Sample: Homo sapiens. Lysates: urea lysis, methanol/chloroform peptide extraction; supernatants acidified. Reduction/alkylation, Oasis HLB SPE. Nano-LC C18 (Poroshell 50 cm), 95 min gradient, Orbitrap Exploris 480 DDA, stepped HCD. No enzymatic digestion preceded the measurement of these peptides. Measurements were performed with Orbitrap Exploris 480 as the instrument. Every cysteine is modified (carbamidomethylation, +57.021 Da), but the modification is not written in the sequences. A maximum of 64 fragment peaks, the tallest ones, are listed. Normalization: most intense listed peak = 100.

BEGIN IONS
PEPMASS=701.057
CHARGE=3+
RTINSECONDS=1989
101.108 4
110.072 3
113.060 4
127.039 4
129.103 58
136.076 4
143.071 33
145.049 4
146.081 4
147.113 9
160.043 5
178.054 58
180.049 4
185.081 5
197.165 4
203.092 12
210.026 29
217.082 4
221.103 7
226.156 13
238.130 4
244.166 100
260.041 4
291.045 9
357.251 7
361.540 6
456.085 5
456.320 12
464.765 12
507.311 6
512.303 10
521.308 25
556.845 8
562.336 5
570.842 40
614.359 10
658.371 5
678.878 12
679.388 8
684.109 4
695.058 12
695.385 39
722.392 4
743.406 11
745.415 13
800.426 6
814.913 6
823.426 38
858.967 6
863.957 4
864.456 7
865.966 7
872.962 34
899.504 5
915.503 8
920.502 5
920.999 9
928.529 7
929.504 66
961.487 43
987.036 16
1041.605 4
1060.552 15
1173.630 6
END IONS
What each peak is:
147.113,y_1+ +K
244.166,y_2+ +P
357.251,y_3+ +L
456.320,y_4+ +V
658.371,y_6+ +SD
745.415,y_7+ +S
961.487,y_9+ +SE
1060.552,y_10+ +V
1173.630,y_11+ +L
865.966,y_16++
987.036,y_18++ +IE
743.406,b_6+
800.426,b_7+ +G
928.529,b_8+ +K
464.765,b_8++
1041.605,b_9+ +L
521.308,b_9++
570.842,b_10++ +V
614.359,b_11++ +S
678.878,b_12++ +E
722.392,b_13++ +S
823.426,b_15++ +SD
872.962,b_16++ +V
929.504,b_17++ +L
129.103,y_1-H2O+
226.156,y_2-H2O+
512.303,b_9-H2O++
562.336,b_10-NH3++
814.913,b_15-NH3++
863.957,b_16-H2O++
864.456,b_16-NH3++
920.502,b_17-H2O++
920.999,b_17-NH3++
101.108,a_1+
695.058,precursor-H2O+++
695.385,precursor-NH3+++
217.082,int SE
Rank 1: KIETRDGKLVSESSDVLPK, near certain, 99%
PTMs: none
Molecular formula: C90H157N25O32
Theoretical neutral mass: 2100.1426 Da
Backbone bonds with an ion: 14 of 18
Organism: Homo sapiens
Measured neutral mass: 2100.149 Da
Stretches of unproven order: I2-E3, T4-D6, S14-D15